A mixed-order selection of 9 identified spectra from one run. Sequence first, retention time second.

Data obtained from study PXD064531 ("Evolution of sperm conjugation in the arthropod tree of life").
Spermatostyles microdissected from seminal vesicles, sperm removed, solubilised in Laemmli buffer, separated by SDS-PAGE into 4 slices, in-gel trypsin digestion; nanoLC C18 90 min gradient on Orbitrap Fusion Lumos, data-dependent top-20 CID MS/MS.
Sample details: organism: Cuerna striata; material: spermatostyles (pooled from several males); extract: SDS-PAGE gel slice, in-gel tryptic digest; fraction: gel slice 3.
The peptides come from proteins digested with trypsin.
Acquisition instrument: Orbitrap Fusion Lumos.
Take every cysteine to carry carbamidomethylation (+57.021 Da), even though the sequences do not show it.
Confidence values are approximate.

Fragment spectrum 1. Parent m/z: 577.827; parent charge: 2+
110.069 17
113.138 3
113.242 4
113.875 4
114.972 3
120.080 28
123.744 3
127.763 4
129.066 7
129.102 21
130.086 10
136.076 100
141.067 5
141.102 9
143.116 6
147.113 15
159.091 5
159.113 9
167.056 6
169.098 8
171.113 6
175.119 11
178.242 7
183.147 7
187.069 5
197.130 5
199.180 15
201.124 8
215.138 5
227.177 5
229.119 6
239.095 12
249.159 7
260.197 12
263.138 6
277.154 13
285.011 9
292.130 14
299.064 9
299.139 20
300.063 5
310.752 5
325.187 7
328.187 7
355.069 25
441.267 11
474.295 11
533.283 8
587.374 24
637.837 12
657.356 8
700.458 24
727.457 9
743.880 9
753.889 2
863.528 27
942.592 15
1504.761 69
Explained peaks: y1 = 147.11, y2 = 260.20, y4 = 474.30, y5 = 587.37, y6 = 700.46, y7 = 863.53, b2 = 129.07, b3 = 292.13, y1-H2O = 129.10, y1-NH3 = 130.09, int LDV = 328.19, Imm-Y = 136.08
Possible peptides:
* GAYYLLDVLK - 99%
Eluted at 97.8 min

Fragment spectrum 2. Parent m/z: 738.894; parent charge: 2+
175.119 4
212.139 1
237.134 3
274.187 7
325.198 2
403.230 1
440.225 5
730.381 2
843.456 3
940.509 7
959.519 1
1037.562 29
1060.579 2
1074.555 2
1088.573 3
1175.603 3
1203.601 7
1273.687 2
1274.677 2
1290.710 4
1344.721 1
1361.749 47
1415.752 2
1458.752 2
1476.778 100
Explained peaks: y1 = 175.12, y2 = 274.19, y3 = 403.23, y7 = 843.46, y8 = 940.51, y9 = 1037.56, y11 = 1290.71, y12 = 1361.75, b4 = 440.23, b10 = 1074.56, b11 = 1203.60, y11-NH3 = 1273.69, y12-NH3 = 1344.72, a11 = 1175.60, precursor-NH3 2+ = 730.38, precursor = 1476.78, int APR = 325.20
Possible peptides:
* DAPRPPPITEEVR - 99%
Eluted at 57.5 min

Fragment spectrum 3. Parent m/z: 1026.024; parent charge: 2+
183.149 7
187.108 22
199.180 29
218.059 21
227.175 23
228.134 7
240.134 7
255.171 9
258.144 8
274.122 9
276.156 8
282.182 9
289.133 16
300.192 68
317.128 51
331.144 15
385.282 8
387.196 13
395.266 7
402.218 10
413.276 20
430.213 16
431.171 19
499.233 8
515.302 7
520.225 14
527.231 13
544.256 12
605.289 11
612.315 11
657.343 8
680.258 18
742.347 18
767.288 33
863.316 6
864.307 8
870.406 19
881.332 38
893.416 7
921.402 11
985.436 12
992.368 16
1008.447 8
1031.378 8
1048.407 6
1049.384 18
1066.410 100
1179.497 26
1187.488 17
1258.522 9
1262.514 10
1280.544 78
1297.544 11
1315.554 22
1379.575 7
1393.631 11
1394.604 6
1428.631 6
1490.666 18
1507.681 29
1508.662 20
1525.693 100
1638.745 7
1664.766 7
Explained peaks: y2 = 276.16, y5 = 605.29, y6 = 742.35, y8 = 870.41, y9 = 985.44, y11 = 1187.49, y12 = 1258.52, y13 = 1315.55, y14 = 1428.63, y15 = 1525.69, b2 = 187.11, b3 = 300.19, b4 = 413.28, y2-H2O = 258.14, y13-H2O = 1297.54, y15-H2O = 1507.68, y15-NH3 = 1508.66, b3-H2O = 282.18, b4-H2O = 395.27, a4 = 385.28
Possible peptides:
* SVLLLPIGASDDGAHSQNEK - 99%
Likely co-fragmented peptide: ILCGVNITLGQNSCDEEK (2+, m/z 1025.48): b2 = 227.18, y4 = 520.23, b6 = 657.34, y5 = 680.26, y6 = 767.29, y7 = 881.33, y9 = 1066.41, y10 = 1179.50, y11 = 1280.54, y12 = 1393.63
Eluted at 76.6 min

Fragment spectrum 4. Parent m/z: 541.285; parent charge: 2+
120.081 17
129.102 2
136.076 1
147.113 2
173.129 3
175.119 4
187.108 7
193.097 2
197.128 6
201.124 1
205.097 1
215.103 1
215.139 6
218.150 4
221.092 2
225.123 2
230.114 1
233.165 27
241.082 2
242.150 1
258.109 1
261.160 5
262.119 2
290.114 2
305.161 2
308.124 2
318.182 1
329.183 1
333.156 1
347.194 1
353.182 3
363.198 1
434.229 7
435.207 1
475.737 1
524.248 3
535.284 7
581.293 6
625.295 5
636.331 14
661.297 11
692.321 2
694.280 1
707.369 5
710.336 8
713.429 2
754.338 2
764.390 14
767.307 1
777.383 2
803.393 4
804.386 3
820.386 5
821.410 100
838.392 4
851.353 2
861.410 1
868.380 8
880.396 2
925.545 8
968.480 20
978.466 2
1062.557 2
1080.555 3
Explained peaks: y1 = 175.12, y3 = 363.20, y5 = 535.28, y6 = 636.33, y7 = 707.37, y8 = 764.39, y9 = 821.41, y10 = 968.48, b2 = 261.16, b3 = 318.18, y9-H2O = 803.39, y9-NH3 = 804.39, y10-H2O 2+ = 475.74, a2 = 233.17, int FG = 205.10, int GAT = 230.11, int FGG = 262.12, int FGGA = 333.16, Imm-F = 120.08
Possible peptides:
* LFGGATTATSR - 99%
Eluted at 47.5 min

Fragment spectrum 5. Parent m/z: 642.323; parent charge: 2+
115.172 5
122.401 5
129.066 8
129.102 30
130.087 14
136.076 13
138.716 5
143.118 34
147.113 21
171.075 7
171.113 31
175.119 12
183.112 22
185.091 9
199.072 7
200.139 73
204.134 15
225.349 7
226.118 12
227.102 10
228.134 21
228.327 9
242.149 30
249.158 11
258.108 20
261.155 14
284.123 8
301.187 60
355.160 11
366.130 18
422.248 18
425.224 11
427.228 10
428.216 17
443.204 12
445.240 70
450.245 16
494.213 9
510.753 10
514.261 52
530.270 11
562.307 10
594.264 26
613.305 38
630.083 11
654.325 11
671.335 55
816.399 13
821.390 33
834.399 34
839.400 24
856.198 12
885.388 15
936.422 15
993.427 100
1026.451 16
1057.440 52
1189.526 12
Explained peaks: y1 = 147.11, y2 = 261.16, y4 = 445.24, y6 = 671.34, y7 = 834.40, b2 = 171.11, b3 = 242.15, b5 = 450.25, b6 = 613.31, b8 = 839.40, y1-H2O = 129.10, y1-NH3 = 130.09, y4-H2O = 427.23, y4-NH3 = 428.22, b8-H2O = 821.39, a2 = 143.12, a5 = 422.25, int AAHY = 443.20, Imm-Y = 136.08
Possible peptides:
* GIAAHYPEPSNK - 99%
Eluted at 40.0 min

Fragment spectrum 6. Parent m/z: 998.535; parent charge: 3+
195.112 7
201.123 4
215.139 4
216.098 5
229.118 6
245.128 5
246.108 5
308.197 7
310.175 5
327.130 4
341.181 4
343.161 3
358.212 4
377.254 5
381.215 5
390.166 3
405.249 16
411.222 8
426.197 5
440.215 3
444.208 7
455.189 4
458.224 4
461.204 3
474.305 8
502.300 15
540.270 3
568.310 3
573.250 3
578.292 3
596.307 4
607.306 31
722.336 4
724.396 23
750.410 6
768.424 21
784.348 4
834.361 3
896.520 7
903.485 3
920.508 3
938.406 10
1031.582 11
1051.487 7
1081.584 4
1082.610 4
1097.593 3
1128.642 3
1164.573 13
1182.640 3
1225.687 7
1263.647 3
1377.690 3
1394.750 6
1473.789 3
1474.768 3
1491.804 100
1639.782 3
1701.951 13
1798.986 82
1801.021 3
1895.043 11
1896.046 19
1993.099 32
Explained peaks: y2 = 310.18, y3 = 411.22, y6 = 768.42, y7 = 896.52, y9 = 1082.61, y12 = 1394.75, y13 = 1491.80, y15 = 1701.95, y16 = 1798.99, y17 = 1896.05, y18 = 1993.10, b2 = 229.12, b3 = 343.16, b4 = 444.21, y6-H2O = 750.41, y13-H2O = 1473.79, y13-NH3 = 1474.77, b4-H2O = 426.20, b5-NH3 = 540.27, b7-NH3 = 784.35, a2 = 201.12, int PP = 195.11, int TL = 215.14, int NT = 216.10, int PF = 245.13, int PPL = 308.20, int PFL = 358.21, int PPPL = 405.25, int ENTL = 458.22, int PPPPL = 502.30
Possible peptides:
* VENTLEDVTPPPPLPPSQSVKPFLTYK - 99%
Likely co-fragmented peptide: SGTIFNNVLITDDPEYAK (2+, m/z 999.00): b3 = 246.11, y3 = 381.22, y5 = 607.31, y6 = 722.34, y8 = 938.41, y9 = 1051.49, y10 = 1164.57, y11 = 1263.65, y12 = 1377.69
Eluted at 92.9 min

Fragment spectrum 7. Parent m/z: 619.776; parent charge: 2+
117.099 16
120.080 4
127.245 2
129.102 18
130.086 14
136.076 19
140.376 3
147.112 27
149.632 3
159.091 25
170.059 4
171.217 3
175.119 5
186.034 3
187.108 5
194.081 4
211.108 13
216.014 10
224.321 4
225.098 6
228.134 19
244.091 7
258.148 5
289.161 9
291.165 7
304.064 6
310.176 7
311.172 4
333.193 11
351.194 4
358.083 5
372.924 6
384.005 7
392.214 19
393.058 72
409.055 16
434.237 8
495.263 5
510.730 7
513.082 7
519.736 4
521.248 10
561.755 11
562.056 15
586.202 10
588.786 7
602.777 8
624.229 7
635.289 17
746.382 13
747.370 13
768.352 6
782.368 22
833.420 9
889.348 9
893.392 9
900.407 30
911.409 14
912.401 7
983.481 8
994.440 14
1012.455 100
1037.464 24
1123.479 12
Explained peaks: y1 = 147.11, y2 = 333.19, y3 = 434.24, y7 = 900.41, y8 = 1037.46, y1-H2O = 129.10, y1-NH3 = 130.09, y8-NH3 2+ = 510.73, b6-H2O = 624.23, Imm-Y = 136.08, Imm-W = 159.09
Possible peptides:
* NSHSESYTWK - 98%
Eluted at 38.6 min

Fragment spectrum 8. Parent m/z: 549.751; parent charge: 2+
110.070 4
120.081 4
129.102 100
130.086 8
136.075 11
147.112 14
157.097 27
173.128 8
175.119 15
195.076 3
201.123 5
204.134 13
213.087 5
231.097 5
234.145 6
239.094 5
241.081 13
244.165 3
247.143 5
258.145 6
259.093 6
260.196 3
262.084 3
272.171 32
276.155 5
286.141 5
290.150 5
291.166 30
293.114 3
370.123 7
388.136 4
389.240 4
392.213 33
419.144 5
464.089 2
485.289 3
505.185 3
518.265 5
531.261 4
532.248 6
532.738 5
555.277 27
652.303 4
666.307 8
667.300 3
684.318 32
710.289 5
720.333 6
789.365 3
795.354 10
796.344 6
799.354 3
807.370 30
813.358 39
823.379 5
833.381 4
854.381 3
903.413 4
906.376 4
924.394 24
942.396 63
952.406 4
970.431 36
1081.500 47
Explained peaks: y1 = 147.11, y2 = 204.13, y3 = 291.17, y4 = 392.21, y5 = 555.28, y6 = 684.32, y7 = 813.36, y8 = 942.40, b2 = 157.10, b3 = 286.14, y1-NH3 = 130.09, y6-H2O = 666.31, y7-H2O = 795.35, y8-H2O = 924.39, a2 = 129.10, a3 = 258.15, int EE-CO = 231.10, int EE-H2O = 241.08, int EE = 259.09, int EY = 293.11, int EEE-H2O = 370.12, int EEE = 388.14, Imm-Y = 136.08
Possible peptides:
* GVEEEYTSGK - 99%
Eluted at 37.3 min

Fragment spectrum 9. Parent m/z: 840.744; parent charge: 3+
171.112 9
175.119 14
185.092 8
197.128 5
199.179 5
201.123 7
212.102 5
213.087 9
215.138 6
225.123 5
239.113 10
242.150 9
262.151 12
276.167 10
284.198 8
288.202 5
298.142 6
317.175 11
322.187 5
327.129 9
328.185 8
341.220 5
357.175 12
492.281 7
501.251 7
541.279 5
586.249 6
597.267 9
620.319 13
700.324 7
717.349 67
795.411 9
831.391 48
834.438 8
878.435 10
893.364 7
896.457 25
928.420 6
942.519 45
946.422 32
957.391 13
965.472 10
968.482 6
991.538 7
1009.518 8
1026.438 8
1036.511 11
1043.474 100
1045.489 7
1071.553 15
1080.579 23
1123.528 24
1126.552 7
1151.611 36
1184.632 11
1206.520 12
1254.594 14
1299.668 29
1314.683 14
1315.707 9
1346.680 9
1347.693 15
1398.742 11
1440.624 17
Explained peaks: y1 = 175.12, y2 = 276.17, y6 = 717.35, y7 = 831.39, y8 = 946.42, y9 = 1043.47, y10 = 1206.52, y12 = 1440.62, b7 = 795.41, b8 = 896.46, b10 = 1080.58, b11 = 1151.61, b12 = 1314.68, y6-NH3 = 700.32, y8-H2O = 928.42, y9-NH3 = 1026.44, y18-NH3 2+ = 1036.51, b8-H2O = 878.44, b9-H2O = 991.54, int GL = 171.11, int PS = 185.09, int TI-H2O = 197.13, int NP = 212.10, int PD = 213.09, int TI = 215.14, int HT = 239.11, int GLL = 284.20, int PDN = 327.13
Possible peptides:
* STWGLLHTIAAYYPDNPSQETR - 99%
Likely co-fragmented peptide: LQDAMSAMVDQLMTK (2+, m/z 841.40): b2 = 242.15, b3 = 357.18, y4 = 492.28, y7 = 834.44, y8 = 965.47
Eluted at 102.4 min